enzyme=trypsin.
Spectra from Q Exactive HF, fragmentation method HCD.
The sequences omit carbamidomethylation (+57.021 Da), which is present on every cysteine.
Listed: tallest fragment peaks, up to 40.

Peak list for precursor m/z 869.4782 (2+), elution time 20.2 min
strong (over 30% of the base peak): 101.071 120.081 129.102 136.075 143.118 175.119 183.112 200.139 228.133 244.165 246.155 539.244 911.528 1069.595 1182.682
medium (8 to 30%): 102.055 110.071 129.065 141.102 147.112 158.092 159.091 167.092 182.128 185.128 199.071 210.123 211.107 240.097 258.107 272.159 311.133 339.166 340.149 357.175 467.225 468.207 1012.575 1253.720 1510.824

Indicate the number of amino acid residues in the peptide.
It has 16 residues.

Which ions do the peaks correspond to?
175.119 [y1+ +R] | 246.155 [y2+ +A] | 911.528 [y8+] | 1012.575 [y9+ +T] | 1069.595 [y10+ +G] | 1182.682 [y11+ +L] | 1253.720 [y12+ +A] | 1510.824 [y14+ +EQ] | 228.133 [b2+ +QV] | 357.175 [b3+ +E] | 158.092 [y1-NH3+] | 210.123 [b2-H2O+] | 211.107 [b2-NH3+] | 339.166 [b3-H2O+] | 340.149 [b3-NH3+] | 467.225 [b4-H2O+] | 468.207 [b4-NH3+] | 539.244 [b5-NH3+] | 101.071 [a1+] | 200.139 [a2+] | 185.128 [int AL] | 240.097 [int EQ-H2O] | 258.107 [int EQ] | 272.159 [int LGT] | 102.055 [imm E]

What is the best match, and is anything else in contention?
QVEQALGTPVQILDAR [0.99]

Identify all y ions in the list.
y1, y2, y8, y9, y10, y11, y12 and y14.